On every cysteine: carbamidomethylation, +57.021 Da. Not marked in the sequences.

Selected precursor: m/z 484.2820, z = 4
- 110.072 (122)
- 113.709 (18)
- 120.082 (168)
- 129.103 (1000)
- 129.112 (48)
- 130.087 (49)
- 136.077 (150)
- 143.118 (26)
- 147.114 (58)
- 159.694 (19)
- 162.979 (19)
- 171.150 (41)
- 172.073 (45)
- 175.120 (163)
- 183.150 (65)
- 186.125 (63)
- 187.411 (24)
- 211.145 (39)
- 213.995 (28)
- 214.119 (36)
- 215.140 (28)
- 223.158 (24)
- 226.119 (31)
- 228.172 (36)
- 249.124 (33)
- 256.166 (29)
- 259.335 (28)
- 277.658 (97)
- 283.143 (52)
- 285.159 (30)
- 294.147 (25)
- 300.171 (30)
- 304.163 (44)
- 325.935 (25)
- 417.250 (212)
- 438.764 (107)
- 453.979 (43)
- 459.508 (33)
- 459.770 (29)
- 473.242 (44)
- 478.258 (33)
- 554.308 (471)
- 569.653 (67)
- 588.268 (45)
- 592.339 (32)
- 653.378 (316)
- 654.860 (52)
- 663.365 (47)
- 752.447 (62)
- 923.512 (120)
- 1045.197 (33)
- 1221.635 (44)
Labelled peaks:
y1 175.12
y2 304.16
y3 417.25
y4 554.31
y4^2 277.66
y5 653.38
y6 752.45
y8 923.51
y12^2 654.86
y16^3 569.65
b2 228.17
b2-NH3 211.15
int(NG) 172.07
int(GK) 186.13
int(VN) 214.12
int(GNL) 285.16
int(NGK) 300.17
H immonium 110.07
Call: VKVNGKTGNLGNVVHIER
Reliability: firm, 98%
Elemental formula: C83H144N28O25; Theoretical neutral mass: 1933.0857 Da; Intensity explained: 45%; Bond coverage: 9 of 17; Neutral mass: 1933.099 Da; Order taken from the database: V1-K2, V3-K6, T7-L10, G11-N12

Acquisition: In terms of species, the sample is from Homo sapiens. Digestion was done with trypsin. Note that fragmentation was by HCD.